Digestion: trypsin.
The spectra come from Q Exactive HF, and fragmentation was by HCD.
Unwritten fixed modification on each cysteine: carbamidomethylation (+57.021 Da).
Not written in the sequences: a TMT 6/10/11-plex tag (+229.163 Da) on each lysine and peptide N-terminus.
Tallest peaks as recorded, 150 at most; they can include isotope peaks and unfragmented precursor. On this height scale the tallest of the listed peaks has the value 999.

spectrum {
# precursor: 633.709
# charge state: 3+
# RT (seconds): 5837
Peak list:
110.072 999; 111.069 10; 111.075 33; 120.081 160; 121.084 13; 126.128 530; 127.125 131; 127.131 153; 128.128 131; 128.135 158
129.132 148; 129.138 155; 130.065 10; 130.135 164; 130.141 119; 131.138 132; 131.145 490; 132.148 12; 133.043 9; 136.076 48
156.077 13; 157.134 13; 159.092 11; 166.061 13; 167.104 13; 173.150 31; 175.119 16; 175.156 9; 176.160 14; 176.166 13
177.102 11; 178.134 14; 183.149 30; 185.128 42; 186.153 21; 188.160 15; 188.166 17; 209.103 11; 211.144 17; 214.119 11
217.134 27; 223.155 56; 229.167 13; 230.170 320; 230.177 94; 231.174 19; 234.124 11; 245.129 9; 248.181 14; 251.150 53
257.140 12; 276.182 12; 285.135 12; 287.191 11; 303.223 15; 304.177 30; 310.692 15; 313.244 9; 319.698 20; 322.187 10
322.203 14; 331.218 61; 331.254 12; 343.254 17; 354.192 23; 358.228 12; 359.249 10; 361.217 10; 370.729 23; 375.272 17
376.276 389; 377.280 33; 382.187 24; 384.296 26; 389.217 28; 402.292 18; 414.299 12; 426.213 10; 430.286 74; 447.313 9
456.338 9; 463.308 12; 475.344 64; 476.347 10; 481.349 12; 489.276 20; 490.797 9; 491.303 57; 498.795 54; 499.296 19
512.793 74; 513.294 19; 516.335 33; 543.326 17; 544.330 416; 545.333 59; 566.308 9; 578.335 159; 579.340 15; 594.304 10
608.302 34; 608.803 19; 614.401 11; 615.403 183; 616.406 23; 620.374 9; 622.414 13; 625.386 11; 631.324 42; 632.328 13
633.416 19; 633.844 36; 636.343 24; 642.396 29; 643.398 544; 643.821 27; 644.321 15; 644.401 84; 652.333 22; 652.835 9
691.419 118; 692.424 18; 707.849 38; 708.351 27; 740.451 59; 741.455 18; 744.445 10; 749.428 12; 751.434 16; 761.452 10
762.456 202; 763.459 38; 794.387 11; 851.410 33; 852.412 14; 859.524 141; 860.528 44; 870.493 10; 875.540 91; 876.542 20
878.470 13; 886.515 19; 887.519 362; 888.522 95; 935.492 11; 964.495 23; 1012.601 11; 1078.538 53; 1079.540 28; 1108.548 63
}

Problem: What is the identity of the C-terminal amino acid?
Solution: Lysine, symbol K.

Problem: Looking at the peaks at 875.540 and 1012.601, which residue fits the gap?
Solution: That is a gap of 137.061, so it matches histidine (H) (residue mass 137.059).

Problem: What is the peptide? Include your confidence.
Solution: TVNVPFHLALSDK 0.99

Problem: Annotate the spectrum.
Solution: y1 +K = 376.276; y2 +D = 491.303; y3 +S = 578.335; y4 +L = 691.419; y5 +A = 762.456; y6 +L = 875.540; y7 +H = 1012.601; b1 +T = 331.218; b2 +V = 430.286; b3 +N = 544.330; b4 +V = 643.398; b5 +P = 740.451; b6 +F = 887.519; b7(2+) +H = 512.793; y1-NH3 = 359.249; y5-H2O = 744.445; b4-H2O = 625.386; b6-NH3 = 870.493; a1 = 303.223; a2 = 402.292; a3 = 516.335; a4 = 615.403; a6 = 859.524; internal LA-CO = 157.134; internal LA = 185.128; internal VN = 214.119; internal PF-CO = 217.134; internal HL-CO = 223.155; internal PF = 245.129; internal HL = 251.150; internal FH-CO = 257.140; internal FH = 285.135; internal HLA = 322.187; internal PFH = 382.187; internal PFHLA = 566.308; Imm-H = 110.072; Imm-F = 120.081; whole tag = 230.170; tag reporter = 126.128; tag reporter = 127.125; tag reporter = 127.131; tag reporter = 128.128; tag reporter = 128.135; tag reporter = 129.132; tag reporter = 129.138; tag reporter = 130.135; tag reporter = 130.141; tag reporter = 131.138; tag reporter = 131.145; Imm-H iso1 = 111.075; Imm-F iso1 = 121.084; tag reporter iso1 = 132.148; whole tag iso1 = 231.174; y1 iso1 = 377.280; b7(2+) iso1 = 513.294; b3 iso1 = 545.333; y3 iso1 = 579.340; a4 iso1 = 616.406; b4 iso1 = 644.401; y4 iso1 = 692.424; b5 iso1 = 741.455; y5 iso1 = 763.459; a6 iso1 = 860.528; y6 iso1 = 876.542; b6 iso1 = 888.522